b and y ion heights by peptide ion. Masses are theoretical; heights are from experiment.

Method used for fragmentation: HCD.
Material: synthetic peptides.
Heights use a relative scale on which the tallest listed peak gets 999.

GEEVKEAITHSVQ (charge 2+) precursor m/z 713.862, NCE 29
(147.076,480) [y1],
(187.071,400) [b2],
(246.145,190) [y2],
(316.114,729) [b3],
(333.177,100) [y3],
(415.182,240) [b4],
(470.236,240) [y4],
(506.775,150) [y9++],
(547.777,380) [b10++],
(556.309,190) [y10++],
(571.283,350) [y5],
(591.293,999) [b11++],
(620.830,140) [y11++],
(640.828,380) [b12++],
(672.320,140) [b6],
(684.367,130) [y6],
(685.352,40) [y12++],
(743.357,150) [b7],
(755.405,200) [y7],
(856.441,170) [b8],
(884.447,280) [y8],
(957.489,150) [b9],
(1012.542,250) [y9],
(1094.548,120) [b10],
(1111.611,60) [y10],
(1181.580,80) [b11],
(1240.653,20) [y11],
(1280.648,70) [b12]

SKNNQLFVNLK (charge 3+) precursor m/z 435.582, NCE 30
(147.113,110) [y1],
(216.134,100) [b2],
(222.614,80) [b4++],
(260.197,150) [y2],
(286.643,110) [b5++],
(310.692,40) [y5++],
(330.177,40) [b3],
(374.240,290) [y3],
(444.220,90) [b4],
(473.308,430) [y4],
(572.279,210) [b5],
(620.377,999) [y5],
(685.363,50) [b6],
(733.461,160) [y6]

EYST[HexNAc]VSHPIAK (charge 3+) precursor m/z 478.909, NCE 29
(147.113,280) [y1],
(218.150,310) [y2],
(293.113,140) [b2],
(326.692,30) [y6++],
(331.234,30) [y3],
(376.227,100) [y7++],
(380.145,30) [b3],
(428.287,849) [y4],
(565.346,170) [y5],
(652.378,999) [y6],
(751.446,769) [y7]

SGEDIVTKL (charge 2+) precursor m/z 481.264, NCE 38
(132.102,300) [y1],
(145.061,869) [b2],
(260.197,999) [y2],
(274.103,370) [b3],
(361.245,899) [y3],
(389.130,599) [b4],
(460.313,549) [y4],
(502.214,120) [b5],
(573.397,150) [y5],
(601.283,30) [b6],
(688.424,200) [y6],
(817.467,50) [y7],
(874.488,70) [y8]

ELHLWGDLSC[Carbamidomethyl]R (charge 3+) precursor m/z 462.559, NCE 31
(175.119,110) [y1],
(211.594,30) [y3++],
(268.136,40) [y4++],
(335.150,210) [y2],
(380.193,190) [b3],
(422.182,999) [y3],
(493.277,100) [b4],
(535.266,310) [y4],
(650.293,120) [y5],
(679.356,30) [b5],
(707.314,120) [y6],
(736.378,40) [b6],
(851.405,120) [b7],
(893.393,20) [y7]

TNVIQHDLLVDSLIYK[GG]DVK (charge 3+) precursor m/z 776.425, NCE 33
(147.113,220) [y1],
(216.098,420) [b2],
(246.181,180) [y2],
(315.166,260) [b3],
(361.208,160) [y3],
(404.701,120) [b7++],
(428.250,50) [b4],
(461.243,60) [b8++],
(517.785,50) [b9++],
(567.319,40) [b10++],
(603.346,340) [y4],
(624.833,70) [b11++],
(668.349,90) [b12++],
(693.368,110) [b6],
(766.409,999) [y5],
(808.395,250) [b7],
(879.493,669) [y6],
(921.479,509) [b8],
(992.578,140) [y7],
(1007.054,50) [y16++],
(1034.563,569) [b9],
(1079.609,160) [y8],
(1133.631,180) [b10],
(1194.636,340) [y9],
(1248.658,90) [b11],
(1293.705,120) [y10],
(1335.690,90) [b12],
(1448.774,60) [b13]

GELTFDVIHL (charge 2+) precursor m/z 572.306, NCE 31
(187.071,779) [b2],
(269.161,999) [y2],
(300.155,210) [b3],
(372.208,30) [y6++],
(382.245,210) [y3],
(401.203,130) [b4],
(481.313,130) [y4],
(596.340,270) [y5],
(743.409,569) [y6],
(844.456,579) [y7],
(957.540,200) [y8]

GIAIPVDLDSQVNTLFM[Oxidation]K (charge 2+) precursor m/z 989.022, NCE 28
(147.113,10) [y1],
(171.113,120) [b2],
(242.150,999) [b3],
(294.148,40) [y2],
(355.234,170) [b4],
(441.217,80) [y3],
(551.355,20) [b6],
(554.301,30) [y4],
(655.348,30) [y5],
(666.382,20) [b7],
(769.391,70) [y6],
(779.466,10) [b8],
(811.908,380) [y14++],
(868.460,90) [y7],
(996.518,20) [y8],
(1083.550,60) [y9],
(1198.577,60) [y10],
(1311.661,30) [y11],
(1426.688,40) [y12],
(1622.809,190) [y14]

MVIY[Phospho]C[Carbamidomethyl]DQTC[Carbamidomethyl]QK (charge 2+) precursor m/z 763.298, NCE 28
(147.113,100) [y1],
(231.116,779) [b2],
(275.171,30) [y2],
(344.200,190) [b3],
(435.202,110) [y3],
(536.250,220) [y4],
(587.230,60) [b4],
(648.243,699) [y9++],
(664.308,160) [y5],
(697.778,60) [y10++],
(779.335,180) [y6],
(939.366,709) [y7],
(1182.396,999) [y8],
(1295.480,619) [y9]

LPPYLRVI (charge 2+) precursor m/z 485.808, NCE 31
(132.102,80) [y1],
(211.144,110) [b2],
(380.739,200) [y6++],
(429.266,519) [y7++],
(500.355,60) [y4],
(663.419,70) [y5],
(760.472,999) [y6],
(857.524,60) [y7]

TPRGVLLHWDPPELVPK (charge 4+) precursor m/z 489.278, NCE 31
(147.113,90) [y1],
(199.108,10) [b2],
(244.166,599) [y2],
(341.710,30) [y6++],
(343.234,90) [y3],
(390.237,30) [y7++],
(392.549,70) [b10+++],
(437.767,100) [b8++],
(456.318,100) [y4],
(511.299,30) [b5],
(530.806,30) [b9++],
(585.361,90) [y5],
(588.320,999) [b10++],
(624.383,30) [b6],
(636.846,480) [b11++],
(682.413,60) [y6],
(737.467,90) [b7],
(749.894,90) [b13++],
(779.466,20) [y7],
(806.436,30) [b14++],
(874.526,30) [b8],
(1175.632,70) [b10]

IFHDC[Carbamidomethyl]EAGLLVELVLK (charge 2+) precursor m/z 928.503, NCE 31
(147.113,250) [y1],
(260.197,500) [y2],
(261.160,50) [b2],
(359.265,220) [y3],
(398.219,480) [b3],
(472.349,180) [y4],
(513.246,220) [b4],
(522.234,240) [b9++],
(578.776,310) [b10++],
(601.392,180) [y5],
(628.311,190) [b11++],
(673.276,80) [b5],
(692.832,250) [b12++],
(700.460,100) [y6],
(749.374,30) [b13++],
(798.427,999) [y14++],
(802.319,180) [b6],
(813.544,130) [y7],
(871.961,180) [y15++],
(873.356,140) [b7],
(926.628,20) [y8],
(930.377,210) [b8],
(983.650,180) [y9],
(1043.462,529) [b9],
(1054.687,160) [y10],
(1156.546,370) [b10],
(1183.730,90) [y11],
(1255.614,110) [b11],
(1343.760,190) [y12],
(1384.657,220) [b12],
(1458.787,270) [y13],
(1497.741,60) [b13],
(1595.846,50) [y14],
(1596.809,90) [b14]